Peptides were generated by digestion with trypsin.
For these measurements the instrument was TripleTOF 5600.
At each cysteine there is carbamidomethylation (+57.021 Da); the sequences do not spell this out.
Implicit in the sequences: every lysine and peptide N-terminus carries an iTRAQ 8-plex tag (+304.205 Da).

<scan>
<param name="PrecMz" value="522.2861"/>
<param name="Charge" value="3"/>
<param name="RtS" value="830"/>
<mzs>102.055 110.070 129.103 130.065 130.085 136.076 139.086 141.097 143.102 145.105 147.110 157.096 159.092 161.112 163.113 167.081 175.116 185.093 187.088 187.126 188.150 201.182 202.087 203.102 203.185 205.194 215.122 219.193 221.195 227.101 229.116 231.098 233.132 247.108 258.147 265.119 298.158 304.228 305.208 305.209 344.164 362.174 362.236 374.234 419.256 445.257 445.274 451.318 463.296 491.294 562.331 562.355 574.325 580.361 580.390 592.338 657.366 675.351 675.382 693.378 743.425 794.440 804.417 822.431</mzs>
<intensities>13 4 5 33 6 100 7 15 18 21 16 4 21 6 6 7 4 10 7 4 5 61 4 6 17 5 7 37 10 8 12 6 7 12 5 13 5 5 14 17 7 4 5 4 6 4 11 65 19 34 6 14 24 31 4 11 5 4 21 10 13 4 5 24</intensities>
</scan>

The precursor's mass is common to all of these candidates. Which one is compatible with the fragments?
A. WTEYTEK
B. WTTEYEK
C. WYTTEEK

The answer is B. How many b and y ions match? 4 for A, 6 for B and 3 for C.

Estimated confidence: secure
Peak annotations: 102.06 E immonium | 136.08 Y immonium | 159.09 W immonium | 185.09 TT-H2O internal | 203.10 TT internal | 231.10 TE internal | 451.32 y1 | 463.30 a1 | 491.29 b1 | 562.36 y2-H2O | 574.33 b2-H2O | 580.36 y2 | 592.34 b2 | 675.38 b3-H2O | 743.43 y3 | 794.44 a4 | 804.42 b4-H2O | 822.43 b4